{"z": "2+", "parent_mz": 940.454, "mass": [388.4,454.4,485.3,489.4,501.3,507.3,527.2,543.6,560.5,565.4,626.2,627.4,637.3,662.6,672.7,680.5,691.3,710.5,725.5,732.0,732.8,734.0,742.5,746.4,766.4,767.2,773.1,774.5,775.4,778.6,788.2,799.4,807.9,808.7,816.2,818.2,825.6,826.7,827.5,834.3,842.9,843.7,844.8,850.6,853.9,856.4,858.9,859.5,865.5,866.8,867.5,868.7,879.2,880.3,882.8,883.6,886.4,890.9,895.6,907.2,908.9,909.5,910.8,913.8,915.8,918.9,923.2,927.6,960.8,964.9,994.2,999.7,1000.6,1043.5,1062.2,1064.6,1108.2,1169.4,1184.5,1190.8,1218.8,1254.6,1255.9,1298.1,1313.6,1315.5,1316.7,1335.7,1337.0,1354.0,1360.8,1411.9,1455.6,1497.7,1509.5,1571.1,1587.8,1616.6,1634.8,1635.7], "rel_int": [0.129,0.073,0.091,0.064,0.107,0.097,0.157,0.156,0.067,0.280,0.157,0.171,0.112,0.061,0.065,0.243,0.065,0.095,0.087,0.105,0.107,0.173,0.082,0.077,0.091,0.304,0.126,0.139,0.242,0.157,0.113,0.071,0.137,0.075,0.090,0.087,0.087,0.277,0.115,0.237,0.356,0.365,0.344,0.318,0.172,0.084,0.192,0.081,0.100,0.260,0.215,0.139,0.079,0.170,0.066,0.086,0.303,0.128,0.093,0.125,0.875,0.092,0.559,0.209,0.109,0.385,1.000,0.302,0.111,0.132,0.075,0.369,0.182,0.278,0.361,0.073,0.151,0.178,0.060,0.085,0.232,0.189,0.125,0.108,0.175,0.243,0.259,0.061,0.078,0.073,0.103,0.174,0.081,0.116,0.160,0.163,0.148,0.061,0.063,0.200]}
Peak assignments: 527.2: b6, 565.4: y5, 626.2: b7, 680.5: y6, 767.2: y7, 774.5: y14++, 886.4: b9, 999.7: b10, 1000.6: b10 iso1, 1254.6: y11, 1315.5: b13, 1335.7: y12-H2O, 1616.6: b16-H2O, 1634.8: b16
Peptide candidates:
1. SSGTHGVFLLNSN[Deamidated]GM[Oxidation]DVK - moderate, 80%
Neutral mass: 1878.893 Da

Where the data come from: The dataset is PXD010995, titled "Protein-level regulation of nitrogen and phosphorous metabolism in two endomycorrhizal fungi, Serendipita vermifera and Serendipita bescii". Source organism: Serendipita vermifera MAFF 305830. Sample conditions: method: 2D LC-MS/MS, LTQ Orbitrap. Protease for the digest: trypsin. MS2 resolution: low (0.5 m/z tolerance).